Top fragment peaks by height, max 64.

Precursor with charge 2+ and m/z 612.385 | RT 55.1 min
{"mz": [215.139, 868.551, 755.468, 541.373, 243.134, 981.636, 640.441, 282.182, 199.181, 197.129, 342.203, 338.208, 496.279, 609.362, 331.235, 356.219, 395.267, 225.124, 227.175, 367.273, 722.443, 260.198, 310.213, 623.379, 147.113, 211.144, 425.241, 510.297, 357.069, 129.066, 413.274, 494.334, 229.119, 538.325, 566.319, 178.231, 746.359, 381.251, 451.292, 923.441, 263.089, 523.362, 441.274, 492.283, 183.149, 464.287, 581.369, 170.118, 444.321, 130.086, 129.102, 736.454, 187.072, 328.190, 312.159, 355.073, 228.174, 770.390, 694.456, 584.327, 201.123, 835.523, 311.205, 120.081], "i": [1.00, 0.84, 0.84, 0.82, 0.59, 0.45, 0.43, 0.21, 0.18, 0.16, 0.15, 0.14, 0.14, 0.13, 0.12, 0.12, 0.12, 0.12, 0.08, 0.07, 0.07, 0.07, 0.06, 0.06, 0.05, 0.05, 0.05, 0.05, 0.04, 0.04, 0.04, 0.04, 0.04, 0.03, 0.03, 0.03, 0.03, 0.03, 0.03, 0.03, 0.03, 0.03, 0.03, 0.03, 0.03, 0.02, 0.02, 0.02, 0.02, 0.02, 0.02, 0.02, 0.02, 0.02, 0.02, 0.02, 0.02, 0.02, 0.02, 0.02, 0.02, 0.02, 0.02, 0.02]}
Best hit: EIILDVPLAIK
Posterior probability: 99%
Molecular formula: C58H102N12O16
Theoretical neutral mass: 1222.7537 Da
Backbone bonds with an ion: 9 of 10
Neutral mass: 1222.755 Da
Residues the ladder does not order: E1-I2
Matched peaks: 215.139 a2, 868.551 y8, 755.468 y7, 541.373 y5, 243.134 b2, 981.636 y9, 640.441 y6, 282.182 internal PLA, 199.181 internal II-CO, 197.129 internal VP, 342.203 internal ILD, 338.208 b3-H2O, 331.235 y3, 356.219 b3, 395.267 internal PLAI, 225.124 b2-H2O, 227.175 internal II, 260.198 y2, 310.213 internal VPL, 147.113 y1, 211.144 internal PL, 425.241 internal LDVP, 229.119 internal LD, 566.319 b5-H2O, 381.251 internal VPLA, 451.292 b4-H2O, 441.274 internal ILDV, 183.149 internal PL-CO, 444.321 y4, 130.086 y1-NH3, 129.102 y1-H2O, 328.190 internal LDV, 312.159 internal DVP, 584.327 b5, 201.123 internal LD-CO

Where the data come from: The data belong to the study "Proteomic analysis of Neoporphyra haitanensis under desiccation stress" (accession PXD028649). Species of origin: Pyropia haitanensis. The digestion used trypsin. These are HCD spectra acquired on Orbitrap Fusion Lumos.